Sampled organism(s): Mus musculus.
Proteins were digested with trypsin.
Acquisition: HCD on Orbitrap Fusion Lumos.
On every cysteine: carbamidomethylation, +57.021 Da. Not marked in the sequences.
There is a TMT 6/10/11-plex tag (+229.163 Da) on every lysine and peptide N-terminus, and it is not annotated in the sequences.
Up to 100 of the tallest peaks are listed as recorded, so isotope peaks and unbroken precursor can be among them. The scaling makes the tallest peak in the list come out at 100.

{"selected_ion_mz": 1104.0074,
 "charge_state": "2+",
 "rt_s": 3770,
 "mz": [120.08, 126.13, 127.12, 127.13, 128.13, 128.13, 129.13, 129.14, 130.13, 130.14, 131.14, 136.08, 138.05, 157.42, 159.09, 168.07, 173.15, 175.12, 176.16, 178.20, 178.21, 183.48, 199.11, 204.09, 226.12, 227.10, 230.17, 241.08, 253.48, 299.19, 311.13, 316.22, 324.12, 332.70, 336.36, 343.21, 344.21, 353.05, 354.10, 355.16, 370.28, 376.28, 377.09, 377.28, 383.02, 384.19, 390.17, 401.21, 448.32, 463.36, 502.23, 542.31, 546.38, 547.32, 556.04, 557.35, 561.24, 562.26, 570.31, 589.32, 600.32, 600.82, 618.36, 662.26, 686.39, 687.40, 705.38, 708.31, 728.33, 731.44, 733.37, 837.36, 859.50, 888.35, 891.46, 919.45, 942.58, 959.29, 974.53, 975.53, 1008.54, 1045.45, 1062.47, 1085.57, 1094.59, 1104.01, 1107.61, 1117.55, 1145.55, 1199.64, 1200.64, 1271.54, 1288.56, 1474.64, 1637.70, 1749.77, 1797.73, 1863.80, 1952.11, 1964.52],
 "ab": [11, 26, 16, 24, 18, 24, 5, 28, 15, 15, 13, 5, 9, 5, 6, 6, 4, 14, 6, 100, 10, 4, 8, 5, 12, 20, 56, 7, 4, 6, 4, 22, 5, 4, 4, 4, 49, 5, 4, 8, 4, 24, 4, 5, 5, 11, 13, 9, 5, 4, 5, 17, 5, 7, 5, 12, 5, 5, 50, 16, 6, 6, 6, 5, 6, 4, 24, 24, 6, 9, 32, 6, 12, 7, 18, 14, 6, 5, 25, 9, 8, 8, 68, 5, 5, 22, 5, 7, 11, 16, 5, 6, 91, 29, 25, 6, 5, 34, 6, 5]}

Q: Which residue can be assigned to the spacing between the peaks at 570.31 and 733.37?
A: Subtraction gives 163.06, which matches the residue mass of tyrosine (Y) (163.06).

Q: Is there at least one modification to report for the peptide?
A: No, none.

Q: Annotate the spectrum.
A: 1288.56 [y10] | 1062.47 [y8] | 230.17 [whole tag] | 570.31 [b3] | 344.21 [b1] | 1863.80 [y14] | 733.37 [b4] | 1474.64 [y11] | 129.14 [tag reporter] | 126.13 [tag reporter] | 1637.70 [y12] | 128.13 [tag reporter] | 127.13 [tag reporter] | 708.31 [y5] | 705.38 [a4] | 316.22 [a1] | 1104.01 [prec++] | 227.10 [PE internal] | 891.46 [a5] | 128.13 [tag reporter] | 542.31 [a3] | 127.12 [tag reporter] | 130.14 [tag reporter] | 130.13 [tag reporter] | 919.45 [b5] | 175.12 [y1] | 131.14 [tag reporter] | 390.17 [PEY internal] | 226.12 [PQ internal] | 1145.55 [b7] | 384.19 [y3-NH3] | 120.08 [imm. F] | 401.21 [y3] | 199.11 [PE-CO internal] | 355.16 [EPQ internal] | 1045.45 [y8-NH3] | 1117.55 [a7] | 159.09 [imm. W] | 1271.54 [y10-NH3] | 837.36 [y6] | 728.33 [PEPQEF internal] | 136.08 [imm. Y] | 502.23 [PQEF internal] | 662.26 [PQEFC internal] | 561.24 [y4] | 129.13 [tag reporter]

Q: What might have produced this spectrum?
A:
* NPEYWPEPQEFCPER - 0.99

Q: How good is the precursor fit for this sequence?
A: Against the calculated m/z of 1104.0069, the error is +0.5 ppm.